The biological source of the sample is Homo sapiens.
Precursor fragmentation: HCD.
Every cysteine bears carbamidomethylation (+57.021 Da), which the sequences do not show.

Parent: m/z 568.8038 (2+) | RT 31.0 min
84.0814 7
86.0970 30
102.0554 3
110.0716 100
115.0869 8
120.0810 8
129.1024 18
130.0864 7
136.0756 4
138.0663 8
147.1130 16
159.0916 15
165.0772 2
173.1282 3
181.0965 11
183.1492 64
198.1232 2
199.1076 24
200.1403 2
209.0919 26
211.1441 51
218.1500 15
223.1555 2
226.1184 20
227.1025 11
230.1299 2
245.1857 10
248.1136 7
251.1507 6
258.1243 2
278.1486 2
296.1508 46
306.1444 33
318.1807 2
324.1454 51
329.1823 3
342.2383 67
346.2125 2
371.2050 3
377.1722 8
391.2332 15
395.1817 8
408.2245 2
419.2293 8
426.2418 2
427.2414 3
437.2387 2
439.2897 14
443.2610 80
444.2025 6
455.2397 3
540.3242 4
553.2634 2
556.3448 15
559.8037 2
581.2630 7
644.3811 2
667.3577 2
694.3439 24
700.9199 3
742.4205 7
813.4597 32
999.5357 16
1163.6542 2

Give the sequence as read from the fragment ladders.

The precursor is at m/z 568.8038, its charge is 2+, and its neutral mass is 1135.593 Da.

y ladder, starting at 19.018 for water plus a proton, read from the C-terminus:
y1 147.1130: +128.0952 = K
y2 218.1500: +71.0370 = A
y3 346.2125: +128.0625 = Q
y4 443.2610: +97.0485 = P
y5 556.3448: +113.0838 = L/I
y6 742.4205: +186.0757 = W
y7 813.4597: +71.0392 = A
y8 999.5357: +186.0760 = W
End of the y ladder to MH+: 137.06 = H

b ions in order from the N-terminus, measured from a proton (1.007):
b2 324.1454: +323.1381 = maybe H + W; order not shown
b3 395.1817: +71.0363 = A
b4 581.2630: +186.0813 = W
b5 694.3439: +113.0809 = L/I

The matched peptide is HWAWLPQAK, calculated mass 1135.593 Da. Telling L from I takes more than these masses.

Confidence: very strong
Assigned peaks: 84.0814 is imm K-NH3, 86.0970 is imm L/I, 110.0716 is imm H, 129.1024 is y1-H2O+, 130.0864 is y1-NH3+, 147.1130 is y1+, 159.0916 is imm W, 183.1492 is internal-LP-CO, 198.1232 is internal-PQ-CO, 200.1403 is y2-H2O+, 211.1441 is internal-LP, 218.1500 is y2+, 226.1184 is internal-PQ, 230.1299 is internal-WA-CO, 258.1243 is internal-WA, 296.1508 is a2+, 324.1454 is b2+, 329.1823 is y3-NH3+, 346.2125 is y3+, 371.2050 is internal-AWL, 377.1722 is b3-H2O+, 395.1817 is b3+, 443.2610 is y4+, 444.2025 is internal-WAW, 553.2634 is a4+, 556.3448 is y5+, 559.8037 is precursor-H2O++, 581.2630 is b4+, 694.3439 is b5+, 742.4205 is y6+, 813.4597 is y7+, 999.5357 is y8+